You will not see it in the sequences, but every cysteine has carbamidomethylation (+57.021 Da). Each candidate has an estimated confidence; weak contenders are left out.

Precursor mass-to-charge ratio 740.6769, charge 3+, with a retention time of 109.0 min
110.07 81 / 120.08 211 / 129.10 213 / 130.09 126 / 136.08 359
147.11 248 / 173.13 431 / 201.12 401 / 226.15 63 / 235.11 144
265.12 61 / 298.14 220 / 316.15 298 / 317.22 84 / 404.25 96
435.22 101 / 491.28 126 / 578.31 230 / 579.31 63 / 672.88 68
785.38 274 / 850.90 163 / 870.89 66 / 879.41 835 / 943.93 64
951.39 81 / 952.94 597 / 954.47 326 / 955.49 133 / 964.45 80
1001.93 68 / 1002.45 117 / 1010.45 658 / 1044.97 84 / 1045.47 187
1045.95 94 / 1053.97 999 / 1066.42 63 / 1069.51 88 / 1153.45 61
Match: ISDFGMSRQEDGGVYSSSGLK
ID confidence: 99%
Chemical formula: C93H146N26O35S | Calculated monoisotopic mass: 2219.0165 Da | Mass error: -3.4 ppm | Neutral mass: 2219.009 Da
Fragment ions:
m/z 147.11: y1+
m/z 317.22: y3+
m/z 404.25: y4+
m/z 491.28: y5+
m/z 578.31: y6+
m/z 1069.51: y11+
m/z 785.38: y15++
m/z 850.90: y16++
m/z 879.41: y17++
m/z 952.94: y18++
m/z 1010.45: y19++
m/z 1053.97: y20++
m/z 201.12: b2+
m/z 316.15: b3+
m/z 129.10: y1-H2O+
m/z 130.09: y1-NH3+
m/z 870.89: y17-NH3++
m/z 943.93: y18-H2O++
m/z 1001.93: y19-NH3++
m/z 1044.97: y20-H2O++
m/z 298.14: b3-H2O+
m/z 173.13: a2+
m/z 120.08: immonium F
m/z 136.08: immonium Y
m/z 1045.47: y20-H2O++ M+1

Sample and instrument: The sample derives from Homo sapiens. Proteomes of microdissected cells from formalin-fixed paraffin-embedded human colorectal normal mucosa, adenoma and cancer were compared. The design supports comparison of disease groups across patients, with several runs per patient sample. Recorded for this sample: material: colorectal tissue, microdissected cells (FFPE); clinical group: adenoma. Protease for the digest: trypsin. The fragments were produced by HCD.